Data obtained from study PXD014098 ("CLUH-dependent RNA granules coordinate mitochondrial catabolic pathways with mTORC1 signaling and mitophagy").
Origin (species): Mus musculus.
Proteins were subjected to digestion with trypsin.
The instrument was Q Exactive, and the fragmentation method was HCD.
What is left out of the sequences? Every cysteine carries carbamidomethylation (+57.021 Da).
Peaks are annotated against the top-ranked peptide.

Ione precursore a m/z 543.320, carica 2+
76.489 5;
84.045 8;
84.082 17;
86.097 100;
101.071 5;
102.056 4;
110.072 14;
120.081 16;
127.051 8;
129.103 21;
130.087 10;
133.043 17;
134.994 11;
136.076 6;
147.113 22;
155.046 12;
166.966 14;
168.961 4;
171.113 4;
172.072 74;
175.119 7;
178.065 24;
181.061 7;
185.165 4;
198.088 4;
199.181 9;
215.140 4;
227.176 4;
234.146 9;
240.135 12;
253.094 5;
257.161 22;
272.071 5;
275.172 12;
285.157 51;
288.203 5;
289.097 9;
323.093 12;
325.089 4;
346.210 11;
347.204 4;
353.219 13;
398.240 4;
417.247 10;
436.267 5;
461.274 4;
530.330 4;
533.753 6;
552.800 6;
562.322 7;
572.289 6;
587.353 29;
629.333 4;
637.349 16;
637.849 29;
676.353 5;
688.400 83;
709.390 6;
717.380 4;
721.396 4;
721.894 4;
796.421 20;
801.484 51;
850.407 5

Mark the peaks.
y1 147.113, y3 275.172, y4 346.210, y5 417.247, y6 530.330, y7 587.353, y8 688.400, y9 801.484, b2 172.072, b3 285.157, b4 398.240, y1-H2O 129.103, y1-NH3 130.087, b2-NH3 155.046, a3 257.161, internal GL 171.113, internal II-CO 199.181, internal IT 215.140, internal II 227.176, imm. K-NH3 84.082, imm. L/I 86.097

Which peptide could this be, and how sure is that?
* GNIITGLAAGAK (0.99)